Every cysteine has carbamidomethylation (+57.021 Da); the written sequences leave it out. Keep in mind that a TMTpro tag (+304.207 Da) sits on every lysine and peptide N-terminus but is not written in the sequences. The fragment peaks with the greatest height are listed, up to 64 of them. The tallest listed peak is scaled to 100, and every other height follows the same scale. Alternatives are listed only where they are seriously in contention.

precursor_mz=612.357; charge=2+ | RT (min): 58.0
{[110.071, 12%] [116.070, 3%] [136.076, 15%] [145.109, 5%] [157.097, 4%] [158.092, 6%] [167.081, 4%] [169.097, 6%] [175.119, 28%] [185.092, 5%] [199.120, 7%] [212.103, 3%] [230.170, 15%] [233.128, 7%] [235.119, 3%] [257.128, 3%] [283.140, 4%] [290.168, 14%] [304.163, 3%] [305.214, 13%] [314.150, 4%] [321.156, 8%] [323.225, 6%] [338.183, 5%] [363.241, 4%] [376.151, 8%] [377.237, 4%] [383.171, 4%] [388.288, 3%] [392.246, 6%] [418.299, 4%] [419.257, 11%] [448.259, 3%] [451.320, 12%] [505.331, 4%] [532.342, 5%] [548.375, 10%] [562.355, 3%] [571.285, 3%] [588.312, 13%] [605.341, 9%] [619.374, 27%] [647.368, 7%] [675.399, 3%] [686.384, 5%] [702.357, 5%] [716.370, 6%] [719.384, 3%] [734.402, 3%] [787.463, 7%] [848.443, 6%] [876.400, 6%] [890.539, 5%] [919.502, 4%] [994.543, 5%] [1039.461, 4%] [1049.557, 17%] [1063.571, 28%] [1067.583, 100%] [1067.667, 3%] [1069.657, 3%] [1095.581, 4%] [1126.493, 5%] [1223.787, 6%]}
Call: SLNPAVYR (very strong, 99%)
Modifications: only the fixed ones
Elemental formula: C49[13C]7H91N13[15N]2O15
Explained intensity: 28%
Bond coverage: 6 of 7
Protein match: OTU domain-containing protein 4 (Otud4, B2RRE7)
Protein positions: 248-255
Organism: Mus musculus
Measured neutral mass: 1222.699 Da
Order not shown by the fragments: P4-A5
Explained peaks: y1+ = 175.12 | y2+ = 338.18 | y5+ = 605.34 | y6+ = 719.38 | b1+ = 392.25 | b2+ = 505.33 | b3+ = 619.37 | b5+ = 787.46 | y1-NH3+ = 158.09 | y2-NH3+ = 321.16 | y5-NH3+ = 588.31 | y6-NH3+ = 702.36 | internal NPA = 283.14 | Y immonium = 136.08 | intact tag = 305.21

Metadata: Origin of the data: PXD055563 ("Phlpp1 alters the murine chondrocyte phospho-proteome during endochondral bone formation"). The sample was obtained from Mus musculus. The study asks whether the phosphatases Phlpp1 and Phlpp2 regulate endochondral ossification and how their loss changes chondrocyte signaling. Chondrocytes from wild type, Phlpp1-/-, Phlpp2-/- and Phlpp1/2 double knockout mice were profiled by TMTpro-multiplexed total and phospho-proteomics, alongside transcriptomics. Sample details: material: chondrocytes; extract: total protein (unenriched); fraction: 07. Enzyme used for proteolysis: trypsin. Instrument | Orbitrap Fusion Lumos.